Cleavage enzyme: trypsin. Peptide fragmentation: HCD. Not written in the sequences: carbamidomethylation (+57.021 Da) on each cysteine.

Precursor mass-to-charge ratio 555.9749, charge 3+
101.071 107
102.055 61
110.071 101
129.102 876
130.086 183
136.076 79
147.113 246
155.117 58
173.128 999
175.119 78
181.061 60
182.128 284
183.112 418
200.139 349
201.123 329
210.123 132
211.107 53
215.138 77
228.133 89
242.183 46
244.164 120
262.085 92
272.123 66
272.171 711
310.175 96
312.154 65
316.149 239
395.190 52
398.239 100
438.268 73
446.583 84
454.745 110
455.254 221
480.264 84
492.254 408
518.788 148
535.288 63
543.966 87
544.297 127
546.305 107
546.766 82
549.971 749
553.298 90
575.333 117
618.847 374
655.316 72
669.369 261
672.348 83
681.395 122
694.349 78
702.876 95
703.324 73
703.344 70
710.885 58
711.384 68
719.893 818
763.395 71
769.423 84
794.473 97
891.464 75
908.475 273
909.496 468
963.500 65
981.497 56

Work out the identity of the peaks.
101.071,a1
129.102,y1-H2O
130.086,y1-NH3
147.113,y1
173.128,internal-VT-CO
183.112,internal-VT-H2O
200.139,a2
201.123,internal-VT
210.123,b2-H2O
211.107,b2-NH3
228.133,b2
242.183,internal-LK
244.164,y2
312.154,b3-NH3
398.239,y4
446.583,y12 3+
454.745,y8 2+
480.264,y13 3+
518.788,y9 2+
549.971,parent-H2O 3+
575.333,y10 2+
618.847,y11 2+
655.316,y6
669.369,y12 2+
702.876,b13-H2O 2+
710.885,y13-H2O 2+
711.384,y13-NH3 2+
719.893,y13 2+
769.423,y14 2+
908.475,y8

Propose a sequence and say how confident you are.
- QVTTSLKPRPCPGPK: 99%